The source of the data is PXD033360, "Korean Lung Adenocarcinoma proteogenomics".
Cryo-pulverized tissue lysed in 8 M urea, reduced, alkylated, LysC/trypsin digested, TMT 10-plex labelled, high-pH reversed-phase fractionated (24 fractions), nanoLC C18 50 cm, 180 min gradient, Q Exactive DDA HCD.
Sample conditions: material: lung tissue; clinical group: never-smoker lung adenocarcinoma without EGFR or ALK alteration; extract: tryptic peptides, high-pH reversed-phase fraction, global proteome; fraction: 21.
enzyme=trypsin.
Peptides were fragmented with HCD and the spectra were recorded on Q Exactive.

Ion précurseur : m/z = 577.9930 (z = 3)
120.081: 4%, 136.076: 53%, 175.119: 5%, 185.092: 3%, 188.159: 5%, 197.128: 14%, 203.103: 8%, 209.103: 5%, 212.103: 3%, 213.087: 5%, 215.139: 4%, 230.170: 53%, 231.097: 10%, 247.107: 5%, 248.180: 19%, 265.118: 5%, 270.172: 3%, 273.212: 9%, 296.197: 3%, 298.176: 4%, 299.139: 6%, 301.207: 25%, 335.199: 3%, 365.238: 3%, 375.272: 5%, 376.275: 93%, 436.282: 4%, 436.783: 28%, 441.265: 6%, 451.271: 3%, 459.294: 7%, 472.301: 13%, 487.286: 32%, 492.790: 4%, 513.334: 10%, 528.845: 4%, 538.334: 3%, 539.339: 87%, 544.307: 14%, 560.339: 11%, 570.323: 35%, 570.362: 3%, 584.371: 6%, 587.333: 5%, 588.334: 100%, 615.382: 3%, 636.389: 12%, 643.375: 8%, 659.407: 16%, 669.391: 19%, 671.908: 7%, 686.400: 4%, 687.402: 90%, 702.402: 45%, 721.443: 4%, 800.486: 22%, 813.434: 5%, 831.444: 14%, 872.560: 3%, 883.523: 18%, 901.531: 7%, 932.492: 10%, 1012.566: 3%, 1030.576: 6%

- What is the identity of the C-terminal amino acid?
  Lysine, symbol K.

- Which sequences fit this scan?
  (+229.16)-AWTVLTEYYK(+229.16) [0.99]

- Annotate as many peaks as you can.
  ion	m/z
immonium Y	136.076
int LT-H2O	197.128
int TE-CO	203.103
int TE-H2O	213.087
int LT	215.139
intact tag	230.170
int TE	231.097
y2^2	270.172
a1	273.212
b1	301.207
y1	376.275
a2	459.294
b2	487.286
y2	539.339
a3	560.339
b3-H2O	570.323
b3	588.334
a4	659.407
b4-H2O	669.391
b4	687.402
y3	702.402
b5	800.486
y4-H2O	813.434
y4	831.444
b6-H2O	883.523
b6	901.531
y5	932.492
b7-H2O	1012.566
b7	1030.576

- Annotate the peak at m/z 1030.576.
  The peak at m/z 1030.576 comes from b7, that is, the first 7 residues (AWTVLTE), charge 1+.

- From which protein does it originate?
  Bifunctional 3'-phosphoadenosine 5'-phosphosulfate synthase 1 (PAPSS1, O43252), residues 610 to 619.